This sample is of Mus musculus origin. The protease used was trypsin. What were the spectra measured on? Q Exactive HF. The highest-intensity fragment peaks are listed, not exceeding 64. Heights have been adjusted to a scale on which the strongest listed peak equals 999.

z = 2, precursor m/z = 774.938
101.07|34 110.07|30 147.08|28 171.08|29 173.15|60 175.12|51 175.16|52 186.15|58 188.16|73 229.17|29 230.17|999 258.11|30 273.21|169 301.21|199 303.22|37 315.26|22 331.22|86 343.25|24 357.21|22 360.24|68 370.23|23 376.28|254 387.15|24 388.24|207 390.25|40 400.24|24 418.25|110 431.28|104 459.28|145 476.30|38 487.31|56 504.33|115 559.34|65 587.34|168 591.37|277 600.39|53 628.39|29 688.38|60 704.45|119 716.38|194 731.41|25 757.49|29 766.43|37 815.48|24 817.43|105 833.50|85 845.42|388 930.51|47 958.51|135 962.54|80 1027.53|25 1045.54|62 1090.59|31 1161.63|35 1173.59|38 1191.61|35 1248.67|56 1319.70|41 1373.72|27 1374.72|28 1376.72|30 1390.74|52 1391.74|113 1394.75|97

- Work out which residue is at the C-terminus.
  Lysine, written K.

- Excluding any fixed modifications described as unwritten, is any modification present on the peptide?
  Yes: a TMT 6/10/11-plex tag on the N-terminus and a TMT 6/10/11-plex tag on K10.

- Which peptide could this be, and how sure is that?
  [+229.1629]-ASAQEEISQK[+229.1629] (almost certain)

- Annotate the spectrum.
  imm Q = 101.07; tag ion = 230.17; internal QE = 258.11; a1 = 273.21; b1 = 301.21; a2 = 360.24; b2-H2O = 370.23; y1 = 376.28; internal QEE = 387.15; b2 = 388.24; a3 = 431.28; b3 = 459.28; y2-NH3 = 487.31; y2 = 504.33; a4 = 559.34; b4 = 587.34; y3 = 591.37; a5 = 688.38; y4 = 704.45; b5 = 716.38; parent-NH3++ = 766.43; y5-H2O = 815.48; a6 = 817.43; y5 = 833.50; b6 = 845.42; a7 = 930.51; b7 = 958.51; y6 = 962.54; b8-H2O = 1027.53; b8 = 1045.54; y7 = 1090.59; y8 = 1161.63; b9 = 1173.59; y9 = 1248.67

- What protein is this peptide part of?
  Titin (Ttn, A2ASS6), residues 34755 to 34764.